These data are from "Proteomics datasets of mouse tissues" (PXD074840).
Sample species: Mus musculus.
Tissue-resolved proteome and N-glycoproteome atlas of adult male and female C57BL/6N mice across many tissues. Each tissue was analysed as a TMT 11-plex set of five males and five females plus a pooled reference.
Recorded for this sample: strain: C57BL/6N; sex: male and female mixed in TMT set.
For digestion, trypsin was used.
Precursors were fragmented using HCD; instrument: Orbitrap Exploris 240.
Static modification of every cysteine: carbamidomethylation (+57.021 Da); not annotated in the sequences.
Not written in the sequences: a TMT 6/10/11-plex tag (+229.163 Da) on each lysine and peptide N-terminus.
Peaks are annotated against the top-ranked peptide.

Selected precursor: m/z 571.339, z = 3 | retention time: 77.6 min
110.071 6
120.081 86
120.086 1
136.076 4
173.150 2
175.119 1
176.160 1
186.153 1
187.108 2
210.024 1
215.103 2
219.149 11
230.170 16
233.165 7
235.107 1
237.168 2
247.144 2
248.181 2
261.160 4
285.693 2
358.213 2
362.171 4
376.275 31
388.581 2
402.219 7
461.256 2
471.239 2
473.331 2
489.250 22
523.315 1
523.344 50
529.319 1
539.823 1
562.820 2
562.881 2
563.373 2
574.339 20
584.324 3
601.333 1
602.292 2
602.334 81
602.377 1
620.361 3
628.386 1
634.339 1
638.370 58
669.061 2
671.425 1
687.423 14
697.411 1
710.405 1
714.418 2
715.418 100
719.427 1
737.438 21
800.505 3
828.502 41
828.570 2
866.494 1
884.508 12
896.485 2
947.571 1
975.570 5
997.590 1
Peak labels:
120.081  F immonium
187.108  int. VD-CO
215.103  int. VD
219.149  int. FV-CO
230.170  cleaved tag
233.165  int. IF-CO
247.144  int. FV
261.160  int. IF
362.171  int. FVD
376.275  y1+
402.219  b2+
461.256  a3+
471.239  b3-H2O+
489.250  b3+
523.344  y2+
574.339  a4+
584.324  b4-H2O+
602.334  b4+
620.361  y3-H2O+
638.370  y3+
687.423  a5+
697.411  b5-H2O+
715.418  b5+
719.427  y4-H2O+
737.438  y4+
800.505  a6+
828.502  b6+
866.494  y5-H2O+
884.508  y5+
947.571  a7+
975.570  b7+
997.590  y6+
Rank 1: GDSLIIFVDFK
Confidence: 99%
Mods: only the fixed ones
Elemental formula: C76[13C]8H132N14[15N]2O21
Calculated mass: 1710.9962 Da
Share of listed intensity explained: 92%
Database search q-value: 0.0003
Protein: Meprin A subunit alpha (Mep1a, P28825)
Observed mass: 1710.995 Da
Residues the ladder does not order: G1-D2